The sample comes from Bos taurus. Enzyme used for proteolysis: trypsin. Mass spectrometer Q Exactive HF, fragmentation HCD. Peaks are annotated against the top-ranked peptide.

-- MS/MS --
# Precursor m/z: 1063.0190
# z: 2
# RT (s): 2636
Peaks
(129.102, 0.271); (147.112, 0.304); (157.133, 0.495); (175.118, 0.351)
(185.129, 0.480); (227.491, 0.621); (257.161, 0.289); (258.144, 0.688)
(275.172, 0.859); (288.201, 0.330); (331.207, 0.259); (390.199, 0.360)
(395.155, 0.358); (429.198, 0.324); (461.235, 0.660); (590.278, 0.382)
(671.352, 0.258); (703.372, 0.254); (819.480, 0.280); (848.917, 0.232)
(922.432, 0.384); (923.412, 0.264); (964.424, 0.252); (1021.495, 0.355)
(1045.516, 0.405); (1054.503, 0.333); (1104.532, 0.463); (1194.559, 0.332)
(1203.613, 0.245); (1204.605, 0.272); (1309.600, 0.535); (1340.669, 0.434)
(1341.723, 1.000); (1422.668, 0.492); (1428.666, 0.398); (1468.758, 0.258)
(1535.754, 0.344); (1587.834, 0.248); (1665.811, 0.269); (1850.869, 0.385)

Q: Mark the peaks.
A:
275.172,y2
258.144,y2-NH3
461.235,y4
1309.600,b12
157.133,a2
1422.668,b13
185.129,b2
1104.532,y9
1340.669,y11
1850.869,b17
922.432,b9
590.278,y5
390.199,y3
1021.495,b10
1535.754,b14
1054.503,parent-NH3++
429.198,b4
147.112,y1
257.161,y2-H2O
129.102,y1-H2O
703.372,y6
1203.613,y10
848.917,y15++

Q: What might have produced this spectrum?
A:
1) AIEDLDGAHVC(cam)QLLEADQK - 0.99